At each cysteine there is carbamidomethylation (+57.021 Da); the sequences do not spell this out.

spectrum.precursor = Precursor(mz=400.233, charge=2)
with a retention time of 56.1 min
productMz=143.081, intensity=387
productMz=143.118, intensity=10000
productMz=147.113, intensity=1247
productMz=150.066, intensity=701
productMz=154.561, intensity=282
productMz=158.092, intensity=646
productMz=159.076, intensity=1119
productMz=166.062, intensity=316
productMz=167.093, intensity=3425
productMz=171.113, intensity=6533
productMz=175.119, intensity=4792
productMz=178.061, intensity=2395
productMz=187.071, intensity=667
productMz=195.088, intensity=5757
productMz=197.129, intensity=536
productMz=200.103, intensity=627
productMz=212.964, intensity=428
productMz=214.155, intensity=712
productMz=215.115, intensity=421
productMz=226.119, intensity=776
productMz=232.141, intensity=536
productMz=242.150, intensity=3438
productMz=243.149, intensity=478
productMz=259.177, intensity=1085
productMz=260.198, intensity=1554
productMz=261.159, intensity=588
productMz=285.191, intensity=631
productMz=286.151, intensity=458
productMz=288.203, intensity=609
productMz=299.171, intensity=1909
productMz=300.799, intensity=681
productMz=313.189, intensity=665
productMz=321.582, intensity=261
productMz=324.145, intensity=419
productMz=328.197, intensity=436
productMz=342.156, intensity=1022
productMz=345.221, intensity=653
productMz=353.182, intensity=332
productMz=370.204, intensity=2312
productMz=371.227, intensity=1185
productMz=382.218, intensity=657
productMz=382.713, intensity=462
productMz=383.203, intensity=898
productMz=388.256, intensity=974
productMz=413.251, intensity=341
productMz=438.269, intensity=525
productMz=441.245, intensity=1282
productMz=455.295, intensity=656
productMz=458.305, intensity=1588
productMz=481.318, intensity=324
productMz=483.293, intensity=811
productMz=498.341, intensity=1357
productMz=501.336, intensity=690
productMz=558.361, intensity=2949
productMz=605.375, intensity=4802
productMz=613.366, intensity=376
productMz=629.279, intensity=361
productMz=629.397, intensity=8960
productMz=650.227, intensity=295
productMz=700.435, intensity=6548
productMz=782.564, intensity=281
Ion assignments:
158.092: y1-17
167.093: a2
175.119: y1
195.088: b2
215.115: y2-17
232.141: y2
324.145: b3-18
328.197: y3-17
342.156: b3
345.221: y3
458.305: y4
605.375: y5
Possible sequences:
- GHFLLGR (0.99)
Modifications: none
Monoisotopic mass: 798.4501 Da
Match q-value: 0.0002
From protein: Regulator of microtubule dynamics protein 3 (Rmdn3, Q66H15)
Measured neutral mass: 798.451 Da
Stretches of unproven order: G1-H2

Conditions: Taxonomy: Rattus norvegicus. Experimental condition: strain: Sprague-Dawley; material: liver; treatment: disulfiram; dose: 100 mg/kg body weight; medium: standard diet; time: 12 weeks. Protein digestion was performed with trypsin. Recorded with HCD fragmentation (instrument: Q Exactive).